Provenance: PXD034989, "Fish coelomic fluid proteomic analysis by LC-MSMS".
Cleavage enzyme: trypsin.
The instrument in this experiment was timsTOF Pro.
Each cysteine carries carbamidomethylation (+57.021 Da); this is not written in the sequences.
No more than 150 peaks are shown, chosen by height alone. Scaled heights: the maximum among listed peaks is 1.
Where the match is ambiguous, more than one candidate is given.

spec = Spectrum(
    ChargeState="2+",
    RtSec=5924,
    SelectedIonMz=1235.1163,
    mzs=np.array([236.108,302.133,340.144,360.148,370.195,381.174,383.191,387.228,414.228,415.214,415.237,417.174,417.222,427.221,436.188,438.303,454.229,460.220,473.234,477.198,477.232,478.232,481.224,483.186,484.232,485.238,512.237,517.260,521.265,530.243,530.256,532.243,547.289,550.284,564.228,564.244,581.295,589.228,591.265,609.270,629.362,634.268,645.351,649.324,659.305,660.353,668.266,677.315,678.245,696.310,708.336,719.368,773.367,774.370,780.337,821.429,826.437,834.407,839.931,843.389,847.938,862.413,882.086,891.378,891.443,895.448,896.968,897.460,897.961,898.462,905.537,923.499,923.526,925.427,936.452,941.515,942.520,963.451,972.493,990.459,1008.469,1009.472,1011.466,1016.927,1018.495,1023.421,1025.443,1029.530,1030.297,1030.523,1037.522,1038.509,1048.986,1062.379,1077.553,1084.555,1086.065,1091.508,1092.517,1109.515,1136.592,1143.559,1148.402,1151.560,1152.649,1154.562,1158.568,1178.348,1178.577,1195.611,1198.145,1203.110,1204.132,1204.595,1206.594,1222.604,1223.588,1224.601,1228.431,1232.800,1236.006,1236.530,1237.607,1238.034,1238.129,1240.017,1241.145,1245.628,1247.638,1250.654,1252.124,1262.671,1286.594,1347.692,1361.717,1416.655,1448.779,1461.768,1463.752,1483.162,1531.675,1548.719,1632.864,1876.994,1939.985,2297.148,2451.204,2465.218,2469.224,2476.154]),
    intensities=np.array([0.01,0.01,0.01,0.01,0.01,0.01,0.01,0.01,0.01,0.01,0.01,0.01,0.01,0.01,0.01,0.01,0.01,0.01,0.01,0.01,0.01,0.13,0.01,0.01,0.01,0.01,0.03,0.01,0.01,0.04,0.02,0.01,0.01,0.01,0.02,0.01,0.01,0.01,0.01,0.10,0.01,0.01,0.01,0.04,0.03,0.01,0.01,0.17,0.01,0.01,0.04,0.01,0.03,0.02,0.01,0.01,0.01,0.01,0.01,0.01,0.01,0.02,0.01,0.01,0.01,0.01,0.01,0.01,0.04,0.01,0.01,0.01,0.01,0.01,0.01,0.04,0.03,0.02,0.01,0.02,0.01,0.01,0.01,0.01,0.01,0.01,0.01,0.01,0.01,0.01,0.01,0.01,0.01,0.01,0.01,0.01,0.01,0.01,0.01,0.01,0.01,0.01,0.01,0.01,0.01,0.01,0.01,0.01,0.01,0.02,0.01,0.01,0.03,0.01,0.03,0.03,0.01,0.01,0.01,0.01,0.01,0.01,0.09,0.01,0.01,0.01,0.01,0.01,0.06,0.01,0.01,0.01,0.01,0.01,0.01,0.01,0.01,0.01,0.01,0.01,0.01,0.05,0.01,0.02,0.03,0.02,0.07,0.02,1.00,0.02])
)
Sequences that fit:
  TAELDFPSFTIPLTDLVMPSM[Oxidation]K	firm, 99%
Mods: oxidation on M21; Formula: C112H177N23O35S2; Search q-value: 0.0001; Observed mass: 2468.218 Da; Order not shown by the fragments: T1-A2, P7-F9, P12-T14, S20-K22
Ion assignments: 302.13 = b3, 381.17 = y3, 415.21 = b4, 427.22 = int(PLTD), 460.22 = y4-H2O, 478.23 = y4, 512.24 = b5-H2O, 530.24 = b5, 591.27 = y5-H2O, 609.27 = y5, 659.31 = b6-H2O, 677.32 = b6, 708.34 = y6, 821.43 = y7, 839.93 = y15-NH3++, 843.39 = b8-H2O, 896.97 = y16++, 936.45 = y8, 990.46 = b9-H2O, 1008.47 = b9, 1009.47 = b9 isotope, 1084.56 = y19++, 1091.51 = b10-H2O, 1092.52 = b10-H2O isotope, 1109.52 = b10, 1203.11 = p-CH4SO++, 1204.60 = b11-H2O, 1222.60 = b11, 1247.64 = y11, 1461.77 = y13, 1939.99 = y17, 2297.15 = y20, 2469.22 = p